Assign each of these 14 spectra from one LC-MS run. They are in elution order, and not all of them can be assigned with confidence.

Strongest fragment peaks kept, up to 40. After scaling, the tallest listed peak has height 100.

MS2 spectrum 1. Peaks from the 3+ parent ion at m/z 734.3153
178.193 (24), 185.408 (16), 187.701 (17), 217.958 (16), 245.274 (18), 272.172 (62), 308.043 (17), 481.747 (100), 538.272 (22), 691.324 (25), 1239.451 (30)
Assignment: DNQHQDEAEGDPGNRHEPR
How sure: 60%
Peak assignments: 481.747 [y8++]; 272.172 [y2]; 1239.451 [b11]; 691.324 [PGNRHE internal]; 538.272 [y4]

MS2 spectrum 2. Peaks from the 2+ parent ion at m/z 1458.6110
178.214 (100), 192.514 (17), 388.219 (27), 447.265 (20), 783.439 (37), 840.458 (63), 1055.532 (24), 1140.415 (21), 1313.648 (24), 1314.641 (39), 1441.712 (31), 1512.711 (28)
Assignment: YGSDDEC[+57.0215]SSASASSAGAGSNSGAGPGGALGSPK
How sure: 60%
Peak assignments: 840.458 [y10]; 783.439 [y9]; 1441.712 [y18]; 388.219 [y4]; 1055.532 [y13]; 1313.648 [y16]

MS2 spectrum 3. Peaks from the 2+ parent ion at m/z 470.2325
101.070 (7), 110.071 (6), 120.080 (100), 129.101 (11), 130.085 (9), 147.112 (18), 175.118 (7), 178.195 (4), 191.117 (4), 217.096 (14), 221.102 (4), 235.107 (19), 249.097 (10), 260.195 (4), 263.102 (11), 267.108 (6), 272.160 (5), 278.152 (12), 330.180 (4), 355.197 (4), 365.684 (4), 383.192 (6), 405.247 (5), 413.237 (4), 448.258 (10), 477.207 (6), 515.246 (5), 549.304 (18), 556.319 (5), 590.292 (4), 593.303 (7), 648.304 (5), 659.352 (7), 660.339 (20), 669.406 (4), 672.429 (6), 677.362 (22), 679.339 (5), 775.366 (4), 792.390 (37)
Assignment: FDQTGLMK
How sure: 99%
Peak assignments: 120.080 [immonium F]; 792.390 [y7]; 677.362 [y6]; 660.339 [y6-NH3]; 235.107 [a2]; 147.112 [y1]; 549.304 [y5]; 278.152 [y2]; 129.101 [y1-H2O]; 263.102 [b2]; 448.258 [y4]; 130.085 [y1-NH3]; 659.352 [y6-H2O]; 101.070 [immonium Q]; 272.160 [TGL internal]; 775.366 [y7-NH3]; 330.180 [y6-H2O++]

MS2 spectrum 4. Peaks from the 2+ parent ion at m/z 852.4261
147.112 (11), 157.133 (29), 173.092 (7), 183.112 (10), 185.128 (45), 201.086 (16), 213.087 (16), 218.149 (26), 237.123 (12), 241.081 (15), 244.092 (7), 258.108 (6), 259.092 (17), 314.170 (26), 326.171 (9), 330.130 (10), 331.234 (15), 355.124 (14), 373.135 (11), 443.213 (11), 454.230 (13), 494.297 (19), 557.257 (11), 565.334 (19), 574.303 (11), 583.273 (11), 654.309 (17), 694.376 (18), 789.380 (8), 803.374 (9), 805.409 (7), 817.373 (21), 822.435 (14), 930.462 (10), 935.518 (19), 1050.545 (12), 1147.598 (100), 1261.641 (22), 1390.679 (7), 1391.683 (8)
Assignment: LAEENPDLQEAYIAK
How sure: 99%
Peak assignments: 1147.598 [y10]; 185.128 [b2]; 157.133 [a2]; 218.149 [y2]; 314.170 [b3]; 1261.641 [y11]; 565.334 [y5]; 935.518 [y8]; 494.297 [y4]; 694.376 [y6]; 259.092 [EE internal]; 654.309 [b6]; 213.087 [PD internal]; 201.086 [AE internal]; 331.234 [y3]; 241.081 [EE-H2O internal]; 355.124 [EEN-H2O internal]; 822.435 [y7]; 454.230 [PDLQ internal]; 1050.545 [y9]; 574.303 [y10++]; 583.273 [PDLQE internal]; 443.213 [b4]; 147.112 [y1]; 557.257 [b5]; 373.135 [EEN internal]; 330.130 [AEE internal]; 326.171 [PDL internal]; 1391.683 [y12 isotope]; 173.092 [AE-CO internal]; 244.092 [EN internal]; 1390.679 [y12]; 805.409 [y7-NH3]; 258.108 [QE internal]

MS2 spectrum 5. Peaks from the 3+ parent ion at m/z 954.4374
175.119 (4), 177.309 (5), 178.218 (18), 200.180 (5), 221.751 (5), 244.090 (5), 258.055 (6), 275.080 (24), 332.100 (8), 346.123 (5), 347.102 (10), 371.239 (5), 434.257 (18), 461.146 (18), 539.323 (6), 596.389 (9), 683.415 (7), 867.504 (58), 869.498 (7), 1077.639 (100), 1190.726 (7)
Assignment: NC[+57.0215]GEIFC[+57.0215]NAC[+57.0215]SDNELPLPSSPKPVR
How sure: 90%
Peak assignments: 1077.639 [y10]; 867.504 [y8]; 275.080 [b2]; 434.257 [y8++]; 461.146 [b4]; 347.102 [C[+57.0215]GE internal]; 596.389 [y5]; 332.100 [b3]; 1190.726 [y11]; 683.415 [y6]; 258.055 [b2-NH3]; 539.323 [y10++]; 244.090 [NE internal]; 371.239 [y3]; 175.119 [y1]

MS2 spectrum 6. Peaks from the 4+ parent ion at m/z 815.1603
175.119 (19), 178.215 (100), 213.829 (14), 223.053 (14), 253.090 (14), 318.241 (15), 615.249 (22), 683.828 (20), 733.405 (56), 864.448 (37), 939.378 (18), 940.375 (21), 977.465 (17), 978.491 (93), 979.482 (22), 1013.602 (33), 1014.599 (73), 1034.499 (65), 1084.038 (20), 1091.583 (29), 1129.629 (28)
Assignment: KYVAVNLATSHPHYDEAGNVLNMGTSIVEK
How sure: 60%
Peak assignments: 978.491 [y9]; 1034.499 [b19++]; 733.405 [y7]; 864.448 [y8]; 1091.583 [y10]; 1084.038 [b20++]; 977.465 [b18++]

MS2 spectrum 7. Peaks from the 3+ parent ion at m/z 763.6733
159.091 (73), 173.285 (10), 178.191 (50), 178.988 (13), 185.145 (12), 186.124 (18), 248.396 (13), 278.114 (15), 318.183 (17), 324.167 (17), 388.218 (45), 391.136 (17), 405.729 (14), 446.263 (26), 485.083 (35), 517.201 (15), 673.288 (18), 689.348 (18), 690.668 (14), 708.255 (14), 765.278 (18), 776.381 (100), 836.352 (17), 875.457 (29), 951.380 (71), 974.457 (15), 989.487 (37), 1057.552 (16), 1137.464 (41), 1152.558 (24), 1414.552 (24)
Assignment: SVHSFDYDWYNVSDQADLK
How sure: 99%
Peak assignments: 776.381 [y7]; 159.091 [immonium W]; 951.380 [b8]; 1137.464 [b9]; 989.487 [y9]; 875.457 [y8]; 446.263 [y4]; 1414.552 [b11]; 1152.558 [y10]; 689.348 [y6]; 673.288 [b6]; 324.167 [b3]; 836.352 [b7]; 278.114 [YN internal]

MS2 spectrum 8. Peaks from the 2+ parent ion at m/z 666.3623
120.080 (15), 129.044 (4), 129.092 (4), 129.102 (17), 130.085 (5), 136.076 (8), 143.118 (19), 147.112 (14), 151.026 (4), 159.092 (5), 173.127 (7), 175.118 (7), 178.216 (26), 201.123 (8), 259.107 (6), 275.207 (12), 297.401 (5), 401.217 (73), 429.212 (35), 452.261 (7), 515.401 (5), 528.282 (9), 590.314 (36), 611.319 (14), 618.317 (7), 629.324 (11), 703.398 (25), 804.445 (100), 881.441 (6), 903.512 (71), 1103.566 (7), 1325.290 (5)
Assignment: [-17.0265]-QFGIVTIGEEKK
How sure: 99%
Peak assignments: 804.445 [y7]; 401.217 [a4]; 903.512 [y8]; 590.314 [y5]; 429.212 [b4]; 703.398 [y6]; 129.102 [y1-H2O]; 120.080 [immonium F]; 147.112 [y1]; 611.319 [b6-H2O]; 275.207 [y2]; 629.324 [b6]; 528.282 [b5]; 201.123 [VT internal]; 452.261 [y8++]; 173.127 [VT-CO internal]; 259.107 [b2]; 130.085 [y1-NH3]

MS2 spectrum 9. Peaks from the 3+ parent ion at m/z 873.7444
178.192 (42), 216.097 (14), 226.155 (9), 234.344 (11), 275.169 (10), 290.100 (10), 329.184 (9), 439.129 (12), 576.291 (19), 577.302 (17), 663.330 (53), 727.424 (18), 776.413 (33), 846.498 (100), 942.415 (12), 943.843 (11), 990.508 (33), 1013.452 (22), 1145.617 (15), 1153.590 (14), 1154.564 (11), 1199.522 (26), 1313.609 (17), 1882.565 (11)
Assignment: FTSQLLDQGTSQC[+57.0215]YDVLSSDVQK
How sure: 90%
Peak assignments: 663.330 [y6]; 776.413 [y7]; 990.508 [b9]; 1013.452 [y18-NH3++]; 576.291 [y5]; 1313.609 [y11]; 577.302 [b5]; 216.097 [SQ internal]; 1153.590 [y10]; 439.129 [C[+57.0215]YD internal]; 290.100 [SSD internal]; 275.169 [y2]; 329.184 [SQL internal]

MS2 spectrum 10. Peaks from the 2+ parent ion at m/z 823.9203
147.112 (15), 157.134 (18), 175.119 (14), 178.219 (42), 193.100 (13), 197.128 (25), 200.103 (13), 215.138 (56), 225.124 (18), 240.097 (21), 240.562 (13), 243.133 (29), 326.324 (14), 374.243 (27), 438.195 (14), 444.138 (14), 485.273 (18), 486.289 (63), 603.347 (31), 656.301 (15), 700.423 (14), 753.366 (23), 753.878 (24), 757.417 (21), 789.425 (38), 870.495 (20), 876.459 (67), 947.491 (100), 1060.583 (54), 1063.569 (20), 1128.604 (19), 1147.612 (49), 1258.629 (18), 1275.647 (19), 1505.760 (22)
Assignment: ELEQSLASWTQNLK
How sure: 99%
Peak assignments: 947.491 [y8]; 876.459 [y7]; 215.138 [a2]; 1060.583 [y9]; 1147.612 [y10]; 789.425 [y6]; 603.347 [y5]; 243.133 [b2]; 374.243 [y3]; 753.366 [b7-H2O]; 1275.647 [y11]; 225.124 [b2-H2O]; 1258.629 [y11-NH3]; 485.273 [y4-NH3]; 147.112 [y1]

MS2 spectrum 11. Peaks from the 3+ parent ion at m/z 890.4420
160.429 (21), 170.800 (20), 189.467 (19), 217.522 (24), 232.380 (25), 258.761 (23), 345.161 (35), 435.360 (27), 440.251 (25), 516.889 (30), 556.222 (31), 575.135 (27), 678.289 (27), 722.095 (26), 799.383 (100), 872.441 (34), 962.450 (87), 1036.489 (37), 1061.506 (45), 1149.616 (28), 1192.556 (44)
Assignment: LGKDPNTYFIVGTAMVYPEEAEPK
How sure: 60%
Peak assignments: 799.383 [y7]; 962.450 [y8]; 1061.506 [y9]; 1192.556 [y10]; 556.222 [PEEAE internal]

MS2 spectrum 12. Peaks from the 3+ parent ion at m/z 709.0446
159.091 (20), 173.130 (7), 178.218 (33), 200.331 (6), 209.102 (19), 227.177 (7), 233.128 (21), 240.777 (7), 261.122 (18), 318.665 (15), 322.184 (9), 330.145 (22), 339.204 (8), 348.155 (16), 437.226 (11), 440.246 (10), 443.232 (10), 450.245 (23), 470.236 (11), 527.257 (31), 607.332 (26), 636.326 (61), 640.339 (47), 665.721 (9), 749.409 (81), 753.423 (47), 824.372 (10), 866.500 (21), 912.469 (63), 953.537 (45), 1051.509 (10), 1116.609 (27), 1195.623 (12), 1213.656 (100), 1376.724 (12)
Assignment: HAIQWLYPYSILLGHEGK
How sure: 99%
Peak assignments: 1213.656 [y11]; 749.409 [b6]; 912.469 [b7]; 636.326 [b5]; 753.423 [y7]; 640.339 [y6]; 953.537 [y9]; 527.257 [y5]; 1116.609 [y10]; 607.332 [y11++]; 450.245 [b4]; 330.145 [PYS-H2O internal]; 233.128 [YP-CO internal]; 866.500 [y8]; 159.091 [immonium W]; 209.102 [b2]; 261.122 [YP internal]; 348.155 [PYS internal]; 318.665 [b5++]; 1376.724 [y12]; 470.236 [y4]; 322.184 [b3]; 227.177 [IL internal]

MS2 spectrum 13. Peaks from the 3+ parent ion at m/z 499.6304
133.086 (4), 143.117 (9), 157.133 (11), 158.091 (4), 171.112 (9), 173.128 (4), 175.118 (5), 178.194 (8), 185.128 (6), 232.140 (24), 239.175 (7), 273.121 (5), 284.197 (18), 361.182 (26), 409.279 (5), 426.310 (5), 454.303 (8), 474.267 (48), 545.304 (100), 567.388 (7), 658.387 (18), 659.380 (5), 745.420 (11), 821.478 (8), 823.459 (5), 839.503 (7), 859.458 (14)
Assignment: LGLLGLANSLAIEGR
How sure: 99%
Peak assignments: 545.304 [y5]; 474.267 [y4]; 361.182 [y3]; 232.140 [y2]; 658.387 [y6]; 284.197 [b3]; 859.458 [y8]; 157.133 [LA-CO internal]; 745.420 [y7]; 143.117 [a2]; 171.112 [b2]; 821.478 [b9-H2O]; 454.303 [b5]; 567.388 [b6]; 839.503 [b9]; 185.128 [LA internal]; 175.118 [y1]; 426.310 [a5]; 273.121 [ANS internal]; 158.091 [y1-NH3]

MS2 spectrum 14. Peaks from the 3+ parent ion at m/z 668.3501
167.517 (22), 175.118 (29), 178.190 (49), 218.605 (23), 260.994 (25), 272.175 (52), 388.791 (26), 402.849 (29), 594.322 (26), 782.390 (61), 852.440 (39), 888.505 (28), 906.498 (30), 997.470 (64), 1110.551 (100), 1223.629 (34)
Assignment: IWTELHILSQFMDTLR
How sure: 90%
Peak assignments: 1110.551 [y9]; 997.470 [y8]; 782.390 [y6]; 272.175 [a2]; 852.440 [y14++]; 1223.629 [y10]; 175.118 [y1]

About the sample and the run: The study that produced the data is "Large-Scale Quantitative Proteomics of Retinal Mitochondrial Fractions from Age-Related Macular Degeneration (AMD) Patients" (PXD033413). Organism(s): Homo sapiens. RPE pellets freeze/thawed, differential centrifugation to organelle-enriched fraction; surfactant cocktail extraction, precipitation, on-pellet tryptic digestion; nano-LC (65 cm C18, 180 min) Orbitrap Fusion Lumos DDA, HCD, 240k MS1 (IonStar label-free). Conditions of this sample: material: retinal pigment epithelium, organelle-enriched fraction; clinical group: early AMD (Minnesota Grading System stage 2). Enzyme used for proteolysis: trypsin. Acquisition was done on Orbitrap Fusion Lumos.